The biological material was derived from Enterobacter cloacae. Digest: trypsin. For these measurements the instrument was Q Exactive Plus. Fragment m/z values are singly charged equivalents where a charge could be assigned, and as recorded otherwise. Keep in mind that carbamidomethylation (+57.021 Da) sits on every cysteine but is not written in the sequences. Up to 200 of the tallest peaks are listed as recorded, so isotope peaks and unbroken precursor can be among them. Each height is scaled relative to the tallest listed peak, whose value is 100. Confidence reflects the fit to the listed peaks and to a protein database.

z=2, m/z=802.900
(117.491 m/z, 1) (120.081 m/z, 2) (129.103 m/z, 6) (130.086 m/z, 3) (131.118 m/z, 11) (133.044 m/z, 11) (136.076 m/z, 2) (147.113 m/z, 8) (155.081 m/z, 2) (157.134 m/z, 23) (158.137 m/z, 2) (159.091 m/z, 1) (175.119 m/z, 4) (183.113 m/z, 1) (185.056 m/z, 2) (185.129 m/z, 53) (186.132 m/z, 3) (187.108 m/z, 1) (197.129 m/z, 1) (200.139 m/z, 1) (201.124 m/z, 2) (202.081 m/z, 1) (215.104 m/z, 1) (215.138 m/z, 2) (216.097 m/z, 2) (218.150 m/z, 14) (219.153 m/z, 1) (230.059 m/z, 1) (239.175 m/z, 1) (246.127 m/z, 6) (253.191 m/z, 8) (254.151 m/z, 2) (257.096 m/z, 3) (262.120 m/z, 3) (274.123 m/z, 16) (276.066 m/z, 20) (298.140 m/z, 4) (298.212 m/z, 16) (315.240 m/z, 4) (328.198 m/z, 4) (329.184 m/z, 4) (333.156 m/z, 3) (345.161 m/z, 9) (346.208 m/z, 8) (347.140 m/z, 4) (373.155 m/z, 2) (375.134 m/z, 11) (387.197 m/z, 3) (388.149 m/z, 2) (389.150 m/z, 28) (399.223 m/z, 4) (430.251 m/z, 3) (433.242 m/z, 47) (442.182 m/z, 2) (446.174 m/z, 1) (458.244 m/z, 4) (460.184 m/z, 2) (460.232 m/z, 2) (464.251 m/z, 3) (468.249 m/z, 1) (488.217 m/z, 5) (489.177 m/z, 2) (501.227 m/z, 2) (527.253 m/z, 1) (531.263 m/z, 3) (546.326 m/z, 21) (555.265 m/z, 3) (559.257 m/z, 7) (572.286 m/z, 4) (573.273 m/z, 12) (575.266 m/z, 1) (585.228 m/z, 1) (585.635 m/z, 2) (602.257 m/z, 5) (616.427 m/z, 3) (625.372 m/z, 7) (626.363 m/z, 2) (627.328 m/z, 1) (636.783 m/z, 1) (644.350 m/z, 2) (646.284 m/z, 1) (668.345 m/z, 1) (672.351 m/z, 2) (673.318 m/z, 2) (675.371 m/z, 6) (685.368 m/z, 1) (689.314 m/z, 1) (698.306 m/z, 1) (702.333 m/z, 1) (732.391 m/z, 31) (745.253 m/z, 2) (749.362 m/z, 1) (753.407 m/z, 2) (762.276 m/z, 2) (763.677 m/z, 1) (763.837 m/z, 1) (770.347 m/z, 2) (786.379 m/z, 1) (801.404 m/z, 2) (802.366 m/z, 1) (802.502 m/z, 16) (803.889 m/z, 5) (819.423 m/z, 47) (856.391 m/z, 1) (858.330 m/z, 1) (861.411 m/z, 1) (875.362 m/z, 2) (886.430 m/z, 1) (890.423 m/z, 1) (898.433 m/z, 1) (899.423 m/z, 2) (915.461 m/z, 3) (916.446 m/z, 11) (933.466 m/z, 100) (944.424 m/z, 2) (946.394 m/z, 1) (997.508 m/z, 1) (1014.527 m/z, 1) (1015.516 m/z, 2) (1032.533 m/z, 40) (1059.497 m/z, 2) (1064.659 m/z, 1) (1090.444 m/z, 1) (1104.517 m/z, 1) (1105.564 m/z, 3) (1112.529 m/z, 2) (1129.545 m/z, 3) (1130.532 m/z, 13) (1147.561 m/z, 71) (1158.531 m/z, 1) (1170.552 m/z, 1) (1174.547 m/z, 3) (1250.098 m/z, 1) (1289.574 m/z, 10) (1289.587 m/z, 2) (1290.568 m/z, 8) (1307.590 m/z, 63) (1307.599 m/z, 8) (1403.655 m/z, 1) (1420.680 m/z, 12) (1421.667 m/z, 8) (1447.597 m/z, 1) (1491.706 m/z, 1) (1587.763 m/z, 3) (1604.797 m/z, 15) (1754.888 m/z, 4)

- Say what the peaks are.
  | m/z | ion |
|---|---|
| 129.103 | y1-H2O |
| 130.086 | y1-NH3 |
| 133.044 | immonium C(cam) |
| 147.113 | y1 |
| 157.134 | a2 |
| 158.137 | a2+i |
| 185.129 | b2 |
| 186.132 | b2+i |
| 187.108 | DV-CO internal |
| 200.139 | y2-H2O |
| 201.124 | y2-NH3 |
| 202.081 | NS internal |
| 215.104 | DV internal |
| 216.097 | SQ internal |
| 218.150 | y2 |
| 219.153 | y2+i |
| 246.127 | LC-CO internal |
| 274.123 | LC internal |
| 276.066 | CD internal |
| 298.212 | b3 |
| 328.198 | y3-H2O |
| 329.184 | y3-NH3 |
| 345.161 | ALC internal |
| 346.208 | y3 |
| 375.134 | CDV internal |
| 388.149 | NSGE internal |
| 389.150 | LCD internal |
| 430.251 | a4 |
| 433.242 | y4 |
| 458.244 | b4 |
| 460.184 | ALCD internal |
| 488.217 | LCDV internal |
| 489.177 | CDVN internal |
| 546.326 | y5 |
| 555.265 | b5-H2O |
| 573.273 | b5 |
| 675.371 | y6 |
| 702.333 | y13-NH3^2 |
| 732.391 | y7 |
| 786.379 | b7 |
| 819.423 | y8 |
| 856.391 | b8-NH3 |
| 915.461 | y9-H2O |
| 916.446 | y9-NH3 |
| 933.466 | y9 |
| 1014.527 | y10-H2O |
| 1015.516 | y10-NH3 |
| 1032.533 | y10 |
| 1129.545 | y11-H2O |
| 1130.532 | y11-NH3 |
| 1147.561 | y11 |
| 1289.574 | y12-H2O |
| 1290.568 | y12-H2O+i |
| 1307.590 | y12 |
| 1403.655 | y13-NH3 |
| 1420.680 | y13 |
| 1491.706 | y14 |
| 1604.797 | precursor |

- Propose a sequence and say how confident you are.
  LALCDVNSGEISQAK
P(correct): 99%

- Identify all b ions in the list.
  b2, b3, b4, b5 and b7.

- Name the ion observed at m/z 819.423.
  m/z 819.423 represents y8, namely the last 8 residues (SGEISQAK), charge 1+.

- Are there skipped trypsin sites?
  It has none.